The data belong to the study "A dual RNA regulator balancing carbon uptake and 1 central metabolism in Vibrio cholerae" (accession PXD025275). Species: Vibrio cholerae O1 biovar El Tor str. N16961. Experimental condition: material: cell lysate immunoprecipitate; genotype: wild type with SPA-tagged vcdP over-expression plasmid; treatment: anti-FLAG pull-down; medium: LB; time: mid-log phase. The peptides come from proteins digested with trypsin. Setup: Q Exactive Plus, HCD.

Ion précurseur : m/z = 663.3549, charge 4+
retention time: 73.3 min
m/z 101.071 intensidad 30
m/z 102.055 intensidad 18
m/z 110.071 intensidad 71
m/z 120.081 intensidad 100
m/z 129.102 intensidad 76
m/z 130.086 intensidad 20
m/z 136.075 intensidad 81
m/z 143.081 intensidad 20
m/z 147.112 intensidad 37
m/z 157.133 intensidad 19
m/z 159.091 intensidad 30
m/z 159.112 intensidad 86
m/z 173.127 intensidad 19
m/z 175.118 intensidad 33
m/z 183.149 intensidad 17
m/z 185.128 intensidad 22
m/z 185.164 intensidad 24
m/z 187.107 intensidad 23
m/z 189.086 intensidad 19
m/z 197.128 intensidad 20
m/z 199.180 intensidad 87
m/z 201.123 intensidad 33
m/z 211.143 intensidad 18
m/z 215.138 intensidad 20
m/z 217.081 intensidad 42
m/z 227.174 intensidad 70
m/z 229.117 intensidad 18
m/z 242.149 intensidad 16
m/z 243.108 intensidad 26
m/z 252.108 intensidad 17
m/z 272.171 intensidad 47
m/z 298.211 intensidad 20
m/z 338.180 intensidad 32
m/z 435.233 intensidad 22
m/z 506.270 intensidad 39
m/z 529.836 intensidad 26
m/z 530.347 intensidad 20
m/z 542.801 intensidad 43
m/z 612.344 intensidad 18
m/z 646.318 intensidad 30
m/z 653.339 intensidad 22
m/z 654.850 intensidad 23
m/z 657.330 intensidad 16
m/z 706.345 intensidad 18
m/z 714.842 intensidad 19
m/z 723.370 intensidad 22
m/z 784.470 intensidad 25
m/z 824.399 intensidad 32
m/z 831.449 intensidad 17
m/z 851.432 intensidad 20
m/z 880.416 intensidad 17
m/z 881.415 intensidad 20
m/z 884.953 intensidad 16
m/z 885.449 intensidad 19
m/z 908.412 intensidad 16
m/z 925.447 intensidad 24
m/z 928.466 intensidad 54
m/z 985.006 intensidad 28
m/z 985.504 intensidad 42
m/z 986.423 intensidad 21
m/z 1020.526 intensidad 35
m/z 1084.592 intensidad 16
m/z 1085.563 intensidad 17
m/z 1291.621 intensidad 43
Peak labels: 120.081 = imm F | 199.180 = a2+ | 110.071 = imm H | 227.174 = b2+ | 928.466 = y17++ | 1291.621 = y12+ | 985.504 = y18++ iso1 | 1020.526 = y19++ | 175.118 = y1+ | 101.071 = imm Q | 646.318 = y12++ | 985.006 = y18++ | 723.370 = y20+++ | 298.211 = b3+ | 885.449 = y16++ iso1 | 714.842 = y13++ | 102.055 = imm E | 884.953 = y16++ | 908.412 = y8+
Candidates:
1) ILAANQALSIQVHPSKAEAEEGFAR 0.90
Modified residues: none; Molecular formula: C116H188N34O37; Error: +1.1 ppm; Explained intensity: 38%; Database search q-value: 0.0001; Source protein: mannose-6-phosphate isomerase (VC_0269, Q9KV87); Location: 94-118; Precursor neutral mass: 2649.390 Da